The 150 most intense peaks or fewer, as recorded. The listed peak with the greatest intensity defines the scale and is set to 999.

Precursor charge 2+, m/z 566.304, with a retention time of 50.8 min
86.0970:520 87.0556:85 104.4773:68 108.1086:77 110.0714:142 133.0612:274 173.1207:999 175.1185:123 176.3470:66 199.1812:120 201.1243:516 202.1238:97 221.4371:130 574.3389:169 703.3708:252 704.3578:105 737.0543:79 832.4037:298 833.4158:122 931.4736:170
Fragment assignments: [(86.0970, "L/I immonium"), (87.0556, "N immonium"), (175.1185, "y1"), (201.1243, "b2"), (574.3389, "y5"), (703.3708, "y6"), (832.4037, "y7"), (931.4736, "y8")]
Peptide call: SLVEENTALR
Assignment confidence: secure
Alternative assignments: n/a
Calculated monoisotopic mass: 1130.5932 Da | Matched intensity: 48% | Backbone bonds with an ion: 5 of 9 | Measured neutral mass: 1130.593 Da | Residues the ladder does not order: S1-L2, N6-L9

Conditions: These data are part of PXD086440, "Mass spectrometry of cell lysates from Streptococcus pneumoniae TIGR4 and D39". Species listed for the study: Streptococcus pneumoniae TIGR4 and Streptococcus pneumoniae D39. Protease: trypsin. Instrument: Q Exactive HF.